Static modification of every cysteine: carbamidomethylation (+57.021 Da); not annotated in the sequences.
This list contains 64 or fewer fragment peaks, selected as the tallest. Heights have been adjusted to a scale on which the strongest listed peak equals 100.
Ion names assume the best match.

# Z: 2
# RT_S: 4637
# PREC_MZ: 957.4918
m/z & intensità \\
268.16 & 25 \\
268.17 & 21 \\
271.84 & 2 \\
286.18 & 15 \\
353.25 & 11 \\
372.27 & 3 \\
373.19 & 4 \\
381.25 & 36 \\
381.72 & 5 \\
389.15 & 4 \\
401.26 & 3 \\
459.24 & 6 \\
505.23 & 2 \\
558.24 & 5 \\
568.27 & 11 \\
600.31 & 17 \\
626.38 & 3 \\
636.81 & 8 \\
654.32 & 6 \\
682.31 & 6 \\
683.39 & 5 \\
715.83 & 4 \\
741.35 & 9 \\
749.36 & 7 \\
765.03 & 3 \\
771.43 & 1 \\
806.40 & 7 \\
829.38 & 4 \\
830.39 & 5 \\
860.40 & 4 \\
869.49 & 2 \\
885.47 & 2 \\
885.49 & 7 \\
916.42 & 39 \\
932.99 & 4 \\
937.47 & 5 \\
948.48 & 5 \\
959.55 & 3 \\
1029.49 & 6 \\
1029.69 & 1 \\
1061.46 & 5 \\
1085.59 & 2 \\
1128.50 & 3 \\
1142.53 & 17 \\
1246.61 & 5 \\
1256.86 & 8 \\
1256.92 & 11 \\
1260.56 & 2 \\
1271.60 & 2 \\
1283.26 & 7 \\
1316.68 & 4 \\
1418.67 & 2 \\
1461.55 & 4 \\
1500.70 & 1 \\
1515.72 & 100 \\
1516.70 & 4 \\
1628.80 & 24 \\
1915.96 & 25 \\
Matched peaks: 268.17 b(3)-18 | 286.18 b(3) | 373.19 internal PFQ | 381.25 b(4)-18 | 568.27 y(4) | 600.31 internal PFQNI | 682.31 y(5) | 749.36 y(12)-18^2+ | 771.43 b(7) | 829.38 y(6) | 916.42 y(7) | 948.48 precursor-18^2+ | 1029.49 y(8) | 1085.59 b(10) | 1271.60 y(10) | 1418.67 y(11) | 1515.72 y(12) | 1628.80 y(13)
Call: AITIPFQNISFNYTER
ID confidence: 99%
Modifications: none
Error: +0.4 ppm
Explained intensity: 56%
Cleavages seen: 10 of 15

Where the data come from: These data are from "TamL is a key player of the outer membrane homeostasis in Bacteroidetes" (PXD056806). The analysed material came from Flavobacterium johnsoniae. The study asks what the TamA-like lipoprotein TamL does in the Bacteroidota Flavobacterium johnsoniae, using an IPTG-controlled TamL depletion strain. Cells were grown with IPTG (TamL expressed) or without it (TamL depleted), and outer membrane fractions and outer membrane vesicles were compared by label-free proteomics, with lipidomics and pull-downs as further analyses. Sample details: medium: CYE medium. The protease used was trypsin. Spectra from timsTOF Pro.